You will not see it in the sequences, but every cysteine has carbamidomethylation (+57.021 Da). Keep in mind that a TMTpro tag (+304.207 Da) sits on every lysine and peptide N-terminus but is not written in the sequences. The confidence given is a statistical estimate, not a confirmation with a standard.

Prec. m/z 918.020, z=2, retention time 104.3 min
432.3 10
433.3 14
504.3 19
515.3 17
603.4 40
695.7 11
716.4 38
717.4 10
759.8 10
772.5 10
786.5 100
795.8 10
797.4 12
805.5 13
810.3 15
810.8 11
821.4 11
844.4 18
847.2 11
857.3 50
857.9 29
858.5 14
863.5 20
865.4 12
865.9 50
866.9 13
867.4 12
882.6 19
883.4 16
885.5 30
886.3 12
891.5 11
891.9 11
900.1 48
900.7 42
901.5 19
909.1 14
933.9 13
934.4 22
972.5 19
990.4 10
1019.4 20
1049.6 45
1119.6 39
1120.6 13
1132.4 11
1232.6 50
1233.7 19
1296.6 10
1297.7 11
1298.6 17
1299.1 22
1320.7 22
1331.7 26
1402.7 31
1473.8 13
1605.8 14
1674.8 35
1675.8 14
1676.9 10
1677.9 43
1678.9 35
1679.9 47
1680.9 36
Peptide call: GAAVLFADAAELAGVR (confident, 99%)
PTMs: only the fixed ones; Formula: C76[13C]7H136N20[15N]2O24; Calculated mass: 1834.0273 Da; Source protein: Cytosine deaminase (KY5_4766c, A0A291QE80); Location: 91-106; Measured neutral mass: 1834.025 Da
Ion assignments:
432.3 10 ?
433.3 14 b2
504.3 19 b3
515.3 17 y5
603.4 40 b4
695.7 11 ?
716.4 38 b5
717.4 10 b5 iso1
759.8 10 ?
772.5 10 ?
786.5 100 y8
795.8 10 ?
797.4 12 ?
805.5 13 ?
810.3 15 ?
810.8 11 ?
821.4 11 ?
844.4 18 ?
847.2 11 ?
857.3 50 ?
857.9 29 ?
858.5 14 ?
863.5 20 b6
865.4 12 ?
865.9 50 ?
866.9 13 ?
867.4 12 ?
882.6 19 ?
883.4 16 ?
885.5 30 ?
886.3 12 ?
891.5 11 ?
891.9 11 ?
900.1 48 ?
900.7 42 ?
901.5 19 ?
909.1 14 precursor-H2O++
933.9 13 ?
934.4 22 b7
972.5 19 y10
990.4 10 ?
1019.4 20 ?
1049.6 45 b8
1119.6 39 y11
1120.6 13 b9
1132.4 11 ?
1232.6 50 y12
1233.7 19 y12 iso1
1296.6 10 ?
1297.7 11 ?
1298.6 17 ?
1299.1 22 ?
1320.7 22 b11
1331.7 26 y13
1402.7 31 y14
1473.8 13 y15
1605.8 14 ?
1674.8 35 ?
1675.8 14 ?
1676.9 10 ?
1677.9 43 ?
1678.9 35 ?
1679.9 47 ?
1680.9 36 ?

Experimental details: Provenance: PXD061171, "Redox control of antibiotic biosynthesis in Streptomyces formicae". Taxon: Streptomyces formicae. The sample: material: whole-cell biomass; medium: SFM agar; time: 5 days growth. Proteins were cut into peptides with trypsin. Note that the data were acquired on Orbitrap Eclipse with CID fragmentation. Fragment m/z values are accurate only to about 0.5.